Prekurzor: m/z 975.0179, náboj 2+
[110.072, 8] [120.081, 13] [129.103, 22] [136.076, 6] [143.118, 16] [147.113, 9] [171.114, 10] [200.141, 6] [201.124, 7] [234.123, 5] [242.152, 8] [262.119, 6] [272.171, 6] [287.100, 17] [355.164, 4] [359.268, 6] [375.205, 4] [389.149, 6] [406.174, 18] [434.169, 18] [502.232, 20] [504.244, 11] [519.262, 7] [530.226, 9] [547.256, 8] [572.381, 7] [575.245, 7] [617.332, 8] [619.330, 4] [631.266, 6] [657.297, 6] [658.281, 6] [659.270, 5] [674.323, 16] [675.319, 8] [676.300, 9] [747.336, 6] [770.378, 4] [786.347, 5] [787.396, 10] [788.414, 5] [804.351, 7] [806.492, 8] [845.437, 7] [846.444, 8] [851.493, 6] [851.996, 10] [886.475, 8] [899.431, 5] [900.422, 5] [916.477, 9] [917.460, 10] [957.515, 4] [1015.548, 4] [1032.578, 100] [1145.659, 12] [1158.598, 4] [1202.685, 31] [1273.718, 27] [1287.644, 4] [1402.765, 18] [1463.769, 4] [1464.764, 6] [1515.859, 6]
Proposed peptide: GDNFLEAGLPESFNVLVK (fairly high, 90%)
Mods: none | Mass error: +13.9 ppm | Intensity explained: 71% | Cleavages seen: 11 of 17 | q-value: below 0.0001 | Protein's organism: Nitratidesulfovibrio vulgaris | Measured neutral mass: 1948.021 Da | Residues whose order the peaks leave open: G1-N3, P10-E11, S12-F13, N14-V15, L16-V17
What each peak is: {"y9": 1032.578, "y11": 1202.685, "y12": 1273.718, "y1-H2O": 129.103, "y13": 1402.765, "a4": 406.174, "b4": 434.169, "b3": 287.100, "internal PESFNV": 674.323, "internal GL-CO": 143.118, "imm F": 120.081, "y10": 1145.659, "internal NFLE": 504.244, "internal GL": 171.114, "y1": 147.113, "b6": 676.300, "b5-NH3": 530.226, "b5": 547.256, "y7": 806.492, "internal AGL": 242.152, "b8": 804.351, "y5": 572.381, "a5": 519.262, "internal PESFN": 575.245, "internal NF": 262.119, "y14": 1515.859, "b7": 747.336, "y3": 359.268, "b6-H2O": 658.281, "b6-NH3": 659.270, "internal NF-CO": 234.123, "b8-H2O": 786.347, "b9-NH3": 900.422, "b9-H2O": 899.431, "y9-NH3": 1015.548, "internal NFL": 375.205}

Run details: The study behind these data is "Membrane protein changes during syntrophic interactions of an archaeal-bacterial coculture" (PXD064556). Organisms in this study: Nitratidesulfovibrio vulgaris str. Hildenborough and Methanococcus maripaludis S2. Recorded for this sample: material: whole cells; medium: CCMA medium, anaerobic, 37 °C; time: stationary phase. Cleavage enzyme: trypsin. Note that the data were acquired on Orbitrap Exploris 480 with HCD fragmentation.